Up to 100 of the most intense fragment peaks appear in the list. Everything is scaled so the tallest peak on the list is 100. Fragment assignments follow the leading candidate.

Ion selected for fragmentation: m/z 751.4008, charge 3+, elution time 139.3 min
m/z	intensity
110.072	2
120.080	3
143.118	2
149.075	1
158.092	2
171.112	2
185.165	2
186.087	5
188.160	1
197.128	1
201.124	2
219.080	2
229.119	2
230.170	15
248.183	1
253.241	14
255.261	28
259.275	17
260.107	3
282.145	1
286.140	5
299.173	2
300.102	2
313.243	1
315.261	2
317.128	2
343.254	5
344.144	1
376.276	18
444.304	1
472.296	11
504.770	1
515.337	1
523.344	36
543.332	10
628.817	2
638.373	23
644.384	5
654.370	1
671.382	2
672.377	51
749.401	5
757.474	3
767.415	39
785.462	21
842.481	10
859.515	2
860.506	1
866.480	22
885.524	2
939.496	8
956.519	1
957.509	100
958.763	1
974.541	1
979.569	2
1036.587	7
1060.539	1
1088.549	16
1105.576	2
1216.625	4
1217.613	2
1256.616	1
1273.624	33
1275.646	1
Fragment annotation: 376.276 (y1), 523.344 (y2), 638.373 (y3), 767.415 (y4), 866.480 (y5), 979.569 (y6), 1036.587 (y7), 343.254 (b1), 472.296 (b2), 543.332 (b3), 672.377 (b4), 785.462 (b5), 842.481 (b6), 957.509 (b7), 1088.549 (b8), 1273.624 (b10), 749.401 (y4-H2O), 654.370 (b4-H2O), 939.496 (b7-H2O), 1256.616 (b10-NH3), 315.261 (a1), 444.304 (a2), 515.337 (a3), 644.384 (a4), 143.118 (LG-CO internal), 158.092 (QG-CO internal), 171.112 (LG internal), 186.087 (QG internal), 201.124 (VE-CO internal), 229.119 (VE internal), 260.107 (MQ internal), 286.140 (LGN(+0.98) internal), 299.173 (QGL internal), 317.128 (MQG internal), 344.144 (VED internal), 120.080 (Imm-F), 230.170 (tag ion)
Proposed peptides: {"(+229.16)-LEAELGN(+0.98)MQGLVEDFK(+229.16)": "99%"}
Calculated monoisotopic mass: 2251.1812 Da
Precursor mass error: -0.3 ppm
Matched intensity: 83%
Backbone bonds with an ion: 15 of 15
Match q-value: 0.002
From protein: Keratin, type II cytoskeletal 8 (Krt8, P11679)
Species: Mus musculus
Observed mass: 2251.181 Da
Residues whose order the peaks leave open: none

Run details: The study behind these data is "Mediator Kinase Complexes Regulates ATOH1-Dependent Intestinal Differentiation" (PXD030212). Sample origin: Mus musculus. Conditions of this sample: material: small intestinal organoids. The sample was digested using trypsin. The data come from Orbitrap Exploris 480.